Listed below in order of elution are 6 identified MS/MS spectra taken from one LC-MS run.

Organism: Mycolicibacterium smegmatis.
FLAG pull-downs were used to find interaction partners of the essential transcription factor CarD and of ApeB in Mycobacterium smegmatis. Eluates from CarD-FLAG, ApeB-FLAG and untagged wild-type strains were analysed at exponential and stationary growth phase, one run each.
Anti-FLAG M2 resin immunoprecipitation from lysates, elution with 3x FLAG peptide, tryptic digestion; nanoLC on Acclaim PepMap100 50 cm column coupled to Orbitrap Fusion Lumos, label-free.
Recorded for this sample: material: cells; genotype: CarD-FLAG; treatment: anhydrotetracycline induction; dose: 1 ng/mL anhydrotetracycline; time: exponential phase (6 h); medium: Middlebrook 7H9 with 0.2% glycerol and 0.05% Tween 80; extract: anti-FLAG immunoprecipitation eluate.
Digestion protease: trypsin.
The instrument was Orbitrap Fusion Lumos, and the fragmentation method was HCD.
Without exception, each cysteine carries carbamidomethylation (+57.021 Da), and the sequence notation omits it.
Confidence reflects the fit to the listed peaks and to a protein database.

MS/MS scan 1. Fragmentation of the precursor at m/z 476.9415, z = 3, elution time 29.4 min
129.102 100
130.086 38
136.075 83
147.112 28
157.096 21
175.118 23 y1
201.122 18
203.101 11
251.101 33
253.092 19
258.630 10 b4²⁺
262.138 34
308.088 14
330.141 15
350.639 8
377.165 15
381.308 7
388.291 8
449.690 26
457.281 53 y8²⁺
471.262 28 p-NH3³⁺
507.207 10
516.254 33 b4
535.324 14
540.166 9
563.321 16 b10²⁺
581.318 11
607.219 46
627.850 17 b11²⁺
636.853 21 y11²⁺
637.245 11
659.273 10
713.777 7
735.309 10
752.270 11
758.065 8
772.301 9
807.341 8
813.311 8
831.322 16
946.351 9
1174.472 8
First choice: RFPDAAVVRLER
ID confidence: 90%
Lower-ranked matches: none
Theoretical neutral mass: 1427.7997 Da
Error: +2.1 ppm
Neutral mass: 1427.803 Da

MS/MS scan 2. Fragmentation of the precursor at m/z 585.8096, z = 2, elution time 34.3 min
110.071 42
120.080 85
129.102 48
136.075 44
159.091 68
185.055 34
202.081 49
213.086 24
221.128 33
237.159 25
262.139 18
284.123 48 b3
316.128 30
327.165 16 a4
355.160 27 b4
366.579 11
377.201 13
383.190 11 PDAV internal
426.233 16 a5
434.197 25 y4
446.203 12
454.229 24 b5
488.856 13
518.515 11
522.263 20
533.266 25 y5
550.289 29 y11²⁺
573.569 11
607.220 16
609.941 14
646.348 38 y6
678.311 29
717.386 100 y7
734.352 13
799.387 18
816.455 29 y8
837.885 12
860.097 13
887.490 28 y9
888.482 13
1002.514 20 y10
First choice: APDAVALVSGDR
ID confidence: 99%
Lower-ranked matches: none
Theoretical neutral mass: 1169.6041 Da
Error: +0.5 ppm
Neutral mass: 1169.605 Da

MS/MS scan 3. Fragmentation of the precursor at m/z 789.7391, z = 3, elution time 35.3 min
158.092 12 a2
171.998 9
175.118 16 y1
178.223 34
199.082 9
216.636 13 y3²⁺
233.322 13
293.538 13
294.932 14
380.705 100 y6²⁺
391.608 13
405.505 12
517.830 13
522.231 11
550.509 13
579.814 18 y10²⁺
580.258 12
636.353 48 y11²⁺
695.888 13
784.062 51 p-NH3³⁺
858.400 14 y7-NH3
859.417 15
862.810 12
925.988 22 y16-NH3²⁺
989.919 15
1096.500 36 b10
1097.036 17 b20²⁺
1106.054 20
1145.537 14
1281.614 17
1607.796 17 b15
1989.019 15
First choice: NAAENPRDLDIALVDAQETRR
ID confidence: 90%
Lower-ranked matches: none
Theoretical neutral mass: 2366.1938 Da
Error: +0.7 ppm
Neutral mass: 2366.195 Da

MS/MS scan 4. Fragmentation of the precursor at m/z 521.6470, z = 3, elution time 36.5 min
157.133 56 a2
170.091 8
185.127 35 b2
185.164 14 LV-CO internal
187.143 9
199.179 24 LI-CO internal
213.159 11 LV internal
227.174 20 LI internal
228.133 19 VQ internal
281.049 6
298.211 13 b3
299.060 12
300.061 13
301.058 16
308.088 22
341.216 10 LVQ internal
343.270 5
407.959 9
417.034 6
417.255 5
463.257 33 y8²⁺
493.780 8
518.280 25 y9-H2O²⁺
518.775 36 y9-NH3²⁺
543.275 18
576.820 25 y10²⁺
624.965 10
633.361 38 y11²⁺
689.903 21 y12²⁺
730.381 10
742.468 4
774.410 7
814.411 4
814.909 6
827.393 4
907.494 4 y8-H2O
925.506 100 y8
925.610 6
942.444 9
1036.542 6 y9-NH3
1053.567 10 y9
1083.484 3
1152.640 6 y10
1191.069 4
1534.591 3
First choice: ALILVQPEDRPALK
ID confidence: 90%
Lower-ranked matches: none
Theoretical neutral mass: 1561.9192 Da
Error: -0.0 ppm
Neutral mass: 1561.919 Da

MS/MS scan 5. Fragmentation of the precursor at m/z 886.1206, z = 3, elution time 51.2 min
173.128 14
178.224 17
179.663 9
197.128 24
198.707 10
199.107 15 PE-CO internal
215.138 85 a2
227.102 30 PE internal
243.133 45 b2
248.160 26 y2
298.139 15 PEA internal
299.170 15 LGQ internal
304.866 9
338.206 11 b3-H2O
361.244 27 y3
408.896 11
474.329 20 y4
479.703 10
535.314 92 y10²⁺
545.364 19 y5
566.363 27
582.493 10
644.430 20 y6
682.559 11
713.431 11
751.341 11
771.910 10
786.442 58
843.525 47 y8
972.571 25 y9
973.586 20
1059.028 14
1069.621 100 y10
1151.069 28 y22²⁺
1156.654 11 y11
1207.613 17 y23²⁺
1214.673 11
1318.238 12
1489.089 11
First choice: EILGQYGLHDTDTGSPEAQVALLTK
ID confidence: 90%
Lower-ranked matches: none
Theoretical neutral mass: 2655.3392 Da
Error: +0.3 ppm
Neutral mass: 2655.340 Da

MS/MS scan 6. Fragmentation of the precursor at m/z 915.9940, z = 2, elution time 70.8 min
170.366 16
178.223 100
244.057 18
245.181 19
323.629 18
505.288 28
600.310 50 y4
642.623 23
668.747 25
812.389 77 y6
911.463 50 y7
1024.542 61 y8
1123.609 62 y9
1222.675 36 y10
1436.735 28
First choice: LAGFGYVVLVPDVYYR
ID confidence: 90%
Lower-ranked matches: none
Theoretical neutral mass: 1829.9716 Da
Error: +1.0 ppm
Neutral mass: 1829.973 Da